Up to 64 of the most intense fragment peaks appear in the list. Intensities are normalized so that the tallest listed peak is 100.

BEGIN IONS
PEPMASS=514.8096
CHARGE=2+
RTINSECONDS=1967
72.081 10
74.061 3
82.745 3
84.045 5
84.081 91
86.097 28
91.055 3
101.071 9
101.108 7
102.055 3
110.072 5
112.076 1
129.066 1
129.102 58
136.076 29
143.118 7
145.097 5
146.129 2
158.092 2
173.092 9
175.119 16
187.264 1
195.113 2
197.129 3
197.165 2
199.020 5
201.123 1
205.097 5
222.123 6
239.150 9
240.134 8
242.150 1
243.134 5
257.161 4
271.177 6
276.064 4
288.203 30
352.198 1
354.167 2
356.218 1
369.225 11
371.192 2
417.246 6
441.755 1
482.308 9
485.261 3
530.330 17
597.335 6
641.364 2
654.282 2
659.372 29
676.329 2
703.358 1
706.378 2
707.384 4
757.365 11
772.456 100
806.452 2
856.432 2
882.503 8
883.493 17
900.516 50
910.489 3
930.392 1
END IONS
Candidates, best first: {"KQLEIEIR": "confident"}
PTMs: none; Precursor mass error: +2.0 ppm; Precursor neutral mass: 1027.605 Da
Peak identities: 175.119: y1, 288.203: y2, 417.246: y3, 530.330: y4, 659.372: y5, 772.456: y6, 900.516: y7, 257.161: b2, 158.092: y1-NH3, 271.177: y2-NH3, 641.364: y5-H2O, 882.503: y7-H2O, 883.493: y7-NH3, 441.755: y7-H2O(2+), 239.150: b2-H2O, 240.134: b2-NH3, 101.108: a1, 242.150: internal QL, 243.134: internal LE, 356.218: internal LEI, 371.192: internal QLE, 485.261: internal LEIE, 84.045: immonium E-H2O, 84.081: immonium K-NH3, 86.097: immonium L/I, 101.071: immonium Q, 102.055: immonium E
Another precursor seems to contribute: TAVC[Carbamidomethyl]DIPPR, 2+, precursor 514.76. Ions: 173.092: b2, 369.225: y3, 482.308: y4, 597.335: y5, 757.365: y6, 856.432: y7

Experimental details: In terms of species, the sample is from Schistosoma mansoni. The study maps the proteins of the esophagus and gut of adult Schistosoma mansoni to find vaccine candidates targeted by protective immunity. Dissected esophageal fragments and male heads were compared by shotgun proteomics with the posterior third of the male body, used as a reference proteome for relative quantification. Conditions of this sample: material: esophageal fragment; time: adult, 45 days after mouse infection. Peptides were produced with trypsin as the protease.